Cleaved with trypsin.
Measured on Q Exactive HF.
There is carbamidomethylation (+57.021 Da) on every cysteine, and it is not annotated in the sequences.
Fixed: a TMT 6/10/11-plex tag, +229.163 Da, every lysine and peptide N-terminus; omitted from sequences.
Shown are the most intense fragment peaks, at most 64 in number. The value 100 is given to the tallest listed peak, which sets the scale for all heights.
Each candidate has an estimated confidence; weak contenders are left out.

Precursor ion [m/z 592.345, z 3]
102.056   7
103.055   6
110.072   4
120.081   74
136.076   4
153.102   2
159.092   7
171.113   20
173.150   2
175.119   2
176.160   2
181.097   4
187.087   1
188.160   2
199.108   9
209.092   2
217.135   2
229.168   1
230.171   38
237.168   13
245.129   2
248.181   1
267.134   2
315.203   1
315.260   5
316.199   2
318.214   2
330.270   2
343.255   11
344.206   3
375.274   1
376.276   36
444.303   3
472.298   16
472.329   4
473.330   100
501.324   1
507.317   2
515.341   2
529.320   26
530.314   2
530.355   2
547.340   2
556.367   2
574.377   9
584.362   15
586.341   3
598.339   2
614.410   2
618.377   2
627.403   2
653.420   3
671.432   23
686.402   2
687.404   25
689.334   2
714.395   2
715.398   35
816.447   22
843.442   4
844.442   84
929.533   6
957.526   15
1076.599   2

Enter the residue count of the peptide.
Number of residues: 11.

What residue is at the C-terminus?
Lysine [K].

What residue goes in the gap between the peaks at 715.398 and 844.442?
gap=129.044; residue=glutamate (E); residue mass=129.043

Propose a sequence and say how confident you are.
LEGWELFPTPK
How sure: 99%

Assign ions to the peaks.
| m/z | ion |
|---|---|
| 473.330 | y2 |
| 844.442 | b5 |
| 120.081 | immonium F |
| 230.171 | tag ion |
| 376.276 | y1 |
| 715.398 | b4 |
| 529.320 | b3 |
| 687.404 | a4 |
| 671.432 | y4 |
| 816.447 | a5 |
| 171.113 | internal PT-CO |
| 472.298 | b2 |
| 957.526 | b6 |
| 237.168 | y2 2+ |
| 343.255 | b1 |
| 574.377 | y3 |
| 199.108 | internal PT |
| 102.056 | immonium E |
| 159.092 | immonium W |
| 929.533 | a6 |
| 315.260 | a1 |
| 181.097 | internal PT-H2O |
| 444.303 | a2 |
| 653.420 | y4-H2O |
| 586.341 | p-H2O 3+ |
| 556.367 | y3-H2O |
| 245.129 | internal FP |
| 217.135 | internal FP-CO |
| 501.324 | a3 |

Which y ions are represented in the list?
y1, y2, y3 and y4.